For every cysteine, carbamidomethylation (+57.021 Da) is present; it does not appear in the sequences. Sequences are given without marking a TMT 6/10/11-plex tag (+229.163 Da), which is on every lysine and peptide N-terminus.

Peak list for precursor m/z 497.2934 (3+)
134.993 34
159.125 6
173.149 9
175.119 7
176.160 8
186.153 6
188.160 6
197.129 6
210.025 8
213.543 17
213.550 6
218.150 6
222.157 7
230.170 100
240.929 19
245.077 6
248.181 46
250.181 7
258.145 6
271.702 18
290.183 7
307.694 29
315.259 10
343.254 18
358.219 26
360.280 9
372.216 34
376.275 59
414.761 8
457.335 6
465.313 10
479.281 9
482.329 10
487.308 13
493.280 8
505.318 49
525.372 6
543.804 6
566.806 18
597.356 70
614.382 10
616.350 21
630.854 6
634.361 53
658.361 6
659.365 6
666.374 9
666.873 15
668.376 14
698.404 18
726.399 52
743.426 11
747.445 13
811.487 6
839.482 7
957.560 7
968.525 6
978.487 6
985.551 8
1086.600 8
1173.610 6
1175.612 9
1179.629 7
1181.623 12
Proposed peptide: LRDEIEEK
Confidence: 99%
PTMs: only the fixed ones
Elemental formula: C59[13C]8H114N14[15N]2O21
Monoisotopic mass: 1488.8554 Da
Precursor mass error: +2.0 ppm
Fragment matches: whole tag = 230.170; b3-NH3 = 597.356; y1 = 376.275; y3 = 634.361; b4-NH3 = 726.399; y2 = 505.318; b4(2+) = 372.216; b3(2+) = 307.694; y3-H2O = 616.350; b1 = 343.254; y2-H2O = 487.308; y4 = 747.445; b4 = 743.426; b2-NH3 = 482.329; a1 = 315.259; b3 = 614.382; b6 = 985.551; b6(2+) = 493.280; b5-NH3 = 839.482; b2(2+) = 250.181; a6 = 957.560; b6-NH3 = 968.525; DE internal = 245.077

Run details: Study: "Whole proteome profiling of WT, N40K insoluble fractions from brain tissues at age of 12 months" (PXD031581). Sample from Mus musculus. The proteins had been digested by trypsin. Recorded with HCD fragmentation (instrument: Q Exactive HF).